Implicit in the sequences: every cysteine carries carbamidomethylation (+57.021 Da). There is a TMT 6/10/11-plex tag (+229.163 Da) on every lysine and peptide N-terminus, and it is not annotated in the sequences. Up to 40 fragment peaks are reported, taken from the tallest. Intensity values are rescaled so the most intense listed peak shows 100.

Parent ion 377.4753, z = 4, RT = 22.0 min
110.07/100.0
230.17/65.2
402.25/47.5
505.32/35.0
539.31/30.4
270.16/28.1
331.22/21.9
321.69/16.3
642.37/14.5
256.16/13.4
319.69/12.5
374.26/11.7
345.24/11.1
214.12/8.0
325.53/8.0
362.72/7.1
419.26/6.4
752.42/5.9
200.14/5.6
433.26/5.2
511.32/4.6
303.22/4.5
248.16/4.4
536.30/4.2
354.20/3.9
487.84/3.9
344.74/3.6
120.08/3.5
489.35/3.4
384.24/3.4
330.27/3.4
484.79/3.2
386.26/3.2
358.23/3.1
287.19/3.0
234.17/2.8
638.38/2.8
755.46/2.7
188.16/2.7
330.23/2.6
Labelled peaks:
ion	m/z
y2	505.32
y3	642.37
y3^2	321.69
y4	755.46
y6^2	484.79
b1	331.22
b2	402.25
b3	539.31
b3^2	270.16
b4	638.38
b4^2	319.69
b5	752.42
b6^2	433.26
b2-H2O	384.24
a1	303.22
a2	374.26
a3	511.32
internal-VN	214.12
imm(H)	110.07
intact tag	230.17
Plausible peptides:
* TAHVNIHKE (prob. 0.99)
PTMs: only the fixed ones | Calculated mass: 1505.8720 Da | Matched intensity: 81%

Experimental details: The biological material was derived from Felis catus. Enzyme: trypsin. For these measurements the instrument was Orbitrap Fusion Lumos.